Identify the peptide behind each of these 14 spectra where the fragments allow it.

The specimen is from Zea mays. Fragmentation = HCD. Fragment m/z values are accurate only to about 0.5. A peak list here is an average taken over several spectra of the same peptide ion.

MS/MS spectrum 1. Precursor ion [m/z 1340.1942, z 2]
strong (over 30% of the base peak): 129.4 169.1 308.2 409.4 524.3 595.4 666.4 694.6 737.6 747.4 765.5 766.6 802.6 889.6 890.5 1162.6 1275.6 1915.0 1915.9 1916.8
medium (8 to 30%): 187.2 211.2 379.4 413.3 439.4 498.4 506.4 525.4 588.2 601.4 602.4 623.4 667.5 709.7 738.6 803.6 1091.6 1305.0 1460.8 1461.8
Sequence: APPLTDAVPMLLNALASDSPGFASPAR (0.90)
Theoretical neutral mass: 2678.3738 Da
Peak assignments: 802.6 y8 | 889.6 y9 | 1091.6 y11 | 1162.6 y12 | 1275.6 y13 | 1460.8 y15 | 1915.0 y19 | 1305.0 y26++ | 169.1 b2 | 379.4 b4 | 595.4 b6 | 666.4 b7 | 765.5 b8 | 413.3 y4-NH3 | 747.4 b8-H2O | 667.5 b7 iso1 | 766.6 b8 iso1 | 890.5 y9 iso1 | 1461.8 y15 iso1 | 1915.9 y19 iso1

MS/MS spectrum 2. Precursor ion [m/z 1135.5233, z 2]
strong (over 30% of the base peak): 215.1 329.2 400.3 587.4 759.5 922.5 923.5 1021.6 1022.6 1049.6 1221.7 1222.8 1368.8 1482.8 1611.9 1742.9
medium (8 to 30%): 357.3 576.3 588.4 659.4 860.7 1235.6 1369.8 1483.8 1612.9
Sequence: DVNAQMENFSIVYGDESVPR (0.99)
Theoretical neutral mass: 2269.0321 Da
Peak assignments: 587.4 y5 | 759.5 y7 | 922.5 y8 | 1021.6 y9 | 1221.7 y11 | 1368.8 y12 | 1482.8 y13 | 1611.9 y14 | 1742.9 y15 | 215.1 b2 | 329.2 b3 | 400.3 b4 | 659.4 b6 | 1049.6 b9 | 588.4 y5 iso1 | 923.5 y8 iso1 | 1022.6 y9 iso1 | 1222.8 y11 iso1 | 1369.8 y12 iso1 | 1483.8 y13 iso1 | 1612.9 y14 iso1

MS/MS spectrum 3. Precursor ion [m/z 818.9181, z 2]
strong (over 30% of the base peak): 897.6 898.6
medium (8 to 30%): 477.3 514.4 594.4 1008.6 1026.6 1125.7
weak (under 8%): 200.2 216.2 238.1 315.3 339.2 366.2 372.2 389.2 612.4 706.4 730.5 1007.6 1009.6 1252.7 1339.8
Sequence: EPASQVQPASEPLQR (0.90)
Theoretical neutral mass: 1635.8216 Da
Peak assignments: 897.6 y8 | 1252.7 y11 | 1339.8 y12 | 612.4 b6 | 1007.6 y9-H2O | 1008.6 y9-NH3 | 594.4 b6-H2O | 898.6 y8 iso1 | 1009.6 y9-NH3 iso1

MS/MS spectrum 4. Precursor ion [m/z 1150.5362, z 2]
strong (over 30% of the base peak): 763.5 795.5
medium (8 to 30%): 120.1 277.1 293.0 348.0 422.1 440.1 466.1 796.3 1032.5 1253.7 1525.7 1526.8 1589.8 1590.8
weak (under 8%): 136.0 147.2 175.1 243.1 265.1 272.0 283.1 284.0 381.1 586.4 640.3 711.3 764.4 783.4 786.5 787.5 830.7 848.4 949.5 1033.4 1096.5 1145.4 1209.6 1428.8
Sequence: EYFEAAPPWIM(+15.99)TSSVTNQGR (0.90)
Theoretical neutral mass: 2299.0579 Da
Peak assignments: 175.1 y1 | 848.4 y8 | 949.5 y9 | 1096.5 y10 | 1209.6 y11 | 1589.8 y14 | 795.5 y14++ | 293.0 b2 | 440.1 b3 | 640.3 b5 | 711.3 b6 | 786.5 y14-H2O++ | 422.1 b3-H2O | 265.1 a2 | 120.1 immonium F | 136.0 immonium Y | 1590.8 y14 iso1

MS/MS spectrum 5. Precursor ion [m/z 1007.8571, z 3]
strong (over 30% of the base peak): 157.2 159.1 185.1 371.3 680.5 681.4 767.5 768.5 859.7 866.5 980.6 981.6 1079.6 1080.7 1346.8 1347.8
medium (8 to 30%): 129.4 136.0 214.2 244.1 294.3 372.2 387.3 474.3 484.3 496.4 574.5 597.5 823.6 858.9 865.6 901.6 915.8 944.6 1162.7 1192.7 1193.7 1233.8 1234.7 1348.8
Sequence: ALGWESEPLHLLPSADLIVNVSPSSDFK (0.90)
Theoretical neutral mass: 3020.5495 Da
Peak assignments: 294.3 y2 | 496.4 y4 | 680.5 y6 | 767.5 y7 | 866.5 y8 | 980.6 y9 | 1079.6 y10 | 1192.7 y11 | 865.6 y24+++ | 185.1 b2 | 387.3 b7++ | 1233.8 b11 | 1346.8 b12 | 858.9 b16++ | 915.8 b17++ | 1162.7 b22-H2O++ | 157.2 a2 | 214.2 a3 | 159.1 immonium W | 681.4 y6 iso1 | 768.5 y7 iso1 | 981.6 y9 iso1 | 1080.7 y10 iso1 | 1193.7 y11 iso1 | 1234.7 b11 iso1 | 1347.8 b12 iso1

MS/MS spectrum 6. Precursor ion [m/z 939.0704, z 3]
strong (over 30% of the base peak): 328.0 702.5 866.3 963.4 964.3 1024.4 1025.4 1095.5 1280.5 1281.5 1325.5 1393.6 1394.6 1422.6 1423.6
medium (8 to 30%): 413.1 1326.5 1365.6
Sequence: AAAEEAGHPEW(+15.99)DLPDDAGTYNDTPEK (0.90)
Theoretical neutral mass: 2814.1893 Da
Peak assignments: 866.3 y7 | 1024.4 y9 | 1095.5 y10 | 1325.5 y12 | 1422.6 y13 | 963.4 b10 | 1280.5 b12 | 1393.6 b13 | 1365.6 a13 | 964.3 b10 iso1 | 1025.4 y9 iso1 | 1281.5 b12 iso1 | 1326.5 y12 iso1 | 1394.6 b13 iso1 | 1423.6 y13 iso1

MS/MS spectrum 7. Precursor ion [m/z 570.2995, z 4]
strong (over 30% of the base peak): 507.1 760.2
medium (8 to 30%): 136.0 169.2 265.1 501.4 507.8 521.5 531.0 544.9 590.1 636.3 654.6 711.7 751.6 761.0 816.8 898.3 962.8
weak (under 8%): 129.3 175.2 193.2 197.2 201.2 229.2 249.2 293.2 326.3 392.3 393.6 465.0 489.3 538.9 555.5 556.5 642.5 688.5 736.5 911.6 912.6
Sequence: ASPVEYLPNEHIC(+57.02)GRPLGLR (0.98)
Theoretical neutral mass: 2277.1688 Da
Peak assignments: 175.2 y1 | 555.5 y5 | 465.0 y8++ | 521.5 y9++ | 590.1 y10++ | 654.6 y11++ | 760.2 y13++ | 507.1 y13+++ | 816.8 y14++ | 544.9 y14+++ | 898.3 y15++ | 962.8 y16++ | 736.5 y19+++ | 711.7 y12++ or y6 | 136.0 immonium Y

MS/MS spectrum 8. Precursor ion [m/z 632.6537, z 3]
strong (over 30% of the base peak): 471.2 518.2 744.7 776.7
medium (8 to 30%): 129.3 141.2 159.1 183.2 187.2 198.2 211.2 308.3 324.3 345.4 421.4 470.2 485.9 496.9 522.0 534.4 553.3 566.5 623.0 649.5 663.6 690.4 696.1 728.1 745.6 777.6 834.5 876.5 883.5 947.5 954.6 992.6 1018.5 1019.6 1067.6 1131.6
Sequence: ASGEPPLLLAASVHC(+57.02)AM(+15.99)R (0.99)
Theoretical neutral mass: 1894.9393 Da
Peak assignments: 553.3 y4 | 690.4 y5 | 876.5 y7 | 947.5 y8 | 1018.5 y9 | 1131.6 y10 | 566.5 y10++ | 623.0 y11++ | 728.1 y13++ | 485.9 y13+++ | 776.7 y14++ | 518.2 y14+++ | 159.1 b2 | 141.2 b2-H2O | 198.2 b3-H2O | 663.6 b14-H2O++ | 1019.6 y9 iso1

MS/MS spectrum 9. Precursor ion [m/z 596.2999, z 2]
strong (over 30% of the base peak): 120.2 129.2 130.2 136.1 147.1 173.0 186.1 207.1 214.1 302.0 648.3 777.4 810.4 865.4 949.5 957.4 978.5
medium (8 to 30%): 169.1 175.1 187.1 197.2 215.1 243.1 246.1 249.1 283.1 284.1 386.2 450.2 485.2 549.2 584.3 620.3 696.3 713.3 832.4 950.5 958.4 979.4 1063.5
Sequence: DGELEVVGM(+15.99)VK (0.99)
Theoretical neutral mass: 1190.5853 Da
Peak assignments: 147.1 y1 | 246.1 y2 | 450.2 y4 | 549.2 y5 | 648.3 y6 | 777.4 y7 | 173.0 b2 | 302.0 b3

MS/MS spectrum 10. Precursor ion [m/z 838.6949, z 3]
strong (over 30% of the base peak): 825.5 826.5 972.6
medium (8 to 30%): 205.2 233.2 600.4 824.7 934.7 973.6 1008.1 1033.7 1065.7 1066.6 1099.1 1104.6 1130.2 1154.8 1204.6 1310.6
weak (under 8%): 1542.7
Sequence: AALEDM(+15.99)GYRDGDTMFGAPYDFR (0.90)
Theoretical neutral mass: 2513.0628 Da
Peak assignments: 600.4 y4 | 825.5 y7 | 972.6 y8 | 1204.6 y10 | 824.7 y14++ | 934.7 y16++ | 1008.1 y17++ | 1065.7 y18++ | 1130.2 y19++ | 1310.6 b12 | 1542.7 b14 | 826.5 y7 iso1 | 973.6 y8 iso1

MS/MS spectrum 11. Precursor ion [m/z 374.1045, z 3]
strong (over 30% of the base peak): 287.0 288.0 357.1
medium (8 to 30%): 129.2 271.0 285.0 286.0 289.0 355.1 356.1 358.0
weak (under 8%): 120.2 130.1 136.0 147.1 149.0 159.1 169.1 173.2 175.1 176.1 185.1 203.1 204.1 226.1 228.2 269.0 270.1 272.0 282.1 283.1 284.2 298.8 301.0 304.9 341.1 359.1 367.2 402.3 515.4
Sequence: C(+57.02)C(+57.02)S(+79.97)SGFS(+79.97)R (0.35); alternatively C(+57.02)C(+57.02)SS(+79.97)GFS(+79.97)R (0.25)
Peak assignments for the leading candidate: 175.1 y1 | 120.2 immonium F

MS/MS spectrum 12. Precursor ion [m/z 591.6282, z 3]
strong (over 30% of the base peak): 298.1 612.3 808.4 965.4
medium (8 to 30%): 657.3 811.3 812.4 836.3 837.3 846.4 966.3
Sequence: DYKPSSSAEPVAPAEPK (0.60)
Peak assignments: 612.3 y6 | 808.4 y8 | 836.3 b8 | 965.4 b9 | 837.3 b8 iso1 | 966.3 b9 iso1

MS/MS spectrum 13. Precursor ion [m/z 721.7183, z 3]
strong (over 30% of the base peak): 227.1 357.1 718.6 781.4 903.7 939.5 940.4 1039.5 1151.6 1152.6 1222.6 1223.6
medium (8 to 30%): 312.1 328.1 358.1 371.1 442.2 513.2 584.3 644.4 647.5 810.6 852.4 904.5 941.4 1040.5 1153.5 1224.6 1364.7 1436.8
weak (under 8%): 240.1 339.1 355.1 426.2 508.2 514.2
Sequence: DQ(+0.98)LADIAAAAALVSAHALDAVR (0.99)
Theoretical neutral mass: 2162.1331 Da
Peak assignments: 644.4 y6 | 781.4 y7 | 852.4 y8 | 939.5 y9 | 1151.6 y11 | 1222.6 y12 | 1364.7 y14 | 718.6 y15++ | 810.6 y17++ | 903.7 y19++ | 328.1 y3-NH3 | 442.2 y4-H2O | 227.1 b2-H2O | 647.5 y13++ or b14-H2O++ | 940.4 y9 iso1 | 1152.6 y11 iso1 | 1223.6 y12 iso1

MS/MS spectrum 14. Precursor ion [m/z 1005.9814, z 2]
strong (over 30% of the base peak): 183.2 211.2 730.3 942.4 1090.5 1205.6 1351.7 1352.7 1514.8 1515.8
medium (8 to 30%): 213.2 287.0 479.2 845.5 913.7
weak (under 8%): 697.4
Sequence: ANTPLYFDFPDLQQDAR (0.90)
Theoretical neutral mass: 2009.9483 Da
Peak assignments: 730.3 y6 | 845.5 y7 | 942.4 y8 | 1351.7 y11 | 1514.8 y12 | 913.7 y15++ | 287.0 b3 | 479.2 b5-H2O | 1352.7 y11 iso1